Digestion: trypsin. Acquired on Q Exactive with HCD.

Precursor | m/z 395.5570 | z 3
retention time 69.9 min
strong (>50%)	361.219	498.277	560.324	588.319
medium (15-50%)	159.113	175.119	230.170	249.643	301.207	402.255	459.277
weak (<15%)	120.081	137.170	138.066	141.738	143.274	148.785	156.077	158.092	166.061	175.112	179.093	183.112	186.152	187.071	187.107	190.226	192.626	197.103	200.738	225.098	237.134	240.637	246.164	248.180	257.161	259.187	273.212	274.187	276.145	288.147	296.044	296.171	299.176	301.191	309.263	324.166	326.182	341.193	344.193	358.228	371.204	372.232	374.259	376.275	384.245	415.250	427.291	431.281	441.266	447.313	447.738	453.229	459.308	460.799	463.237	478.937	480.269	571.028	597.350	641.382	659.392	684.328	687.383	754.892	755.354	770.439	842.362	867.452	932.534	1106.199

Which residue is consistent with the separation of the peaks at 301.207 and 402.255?
The peaks are 101.048 apart, matching threonine (T) with residue mass 101.048.

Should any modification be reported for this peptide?
Yes. To be listed: a TMT 6/10/11-plex tag on the N-terminus.

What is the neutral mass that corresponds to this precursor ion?
1183.649 Da; that is (m/z − 1.00728) times 3.

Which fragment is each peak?
ion	m/z
y1+ +R	175.12
y2+ +V	274.19
y3+ +S	361.22
y4+ +H	498.28
y4++	249.64
y5+ +V	597.35
y5++	299.18
b1+ +[+229.1629]-A	301.21
b2+ +T	402.26
b3+ +G	459.28
b4+ +E	588.32
b5+ +V	687.38
y1-NH3+	158.09
y2-NH3+	257.16
y3-NH3+	344.19
y4-H2O+	480.27
y4-H2O++	240.64
b2-H2O+	384.25
b3-H2O+	441.27
a1+	273.21
a2+	374.26
a3+	431.28
a4+	560.32
a5+	659.39
internal-SV-CO	159.11
internal-GE	187.07
internal-SV	187.11
internal-HS-CO	197.10
internal-HS	225.10
internal-VH	237.13
internal-VHS	324.17
cleaved tag	230.17

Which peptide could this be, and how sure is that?
[+229.1629]-ATGEVHSVR
ID confidence: confident
Alternative assignments: nothing close

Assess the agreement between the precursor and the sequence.
Theoretical m/z 395.5577; mass error -1.7 ppm.

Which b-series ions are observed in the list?
b1, b2, b3, b4 and b5.

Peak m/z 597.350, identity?
The peak at m/z 597.350 comes from y5+, that is, the last 5 residues (VHSVR), charge 1+.

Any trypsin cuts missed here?
Zero missed sites.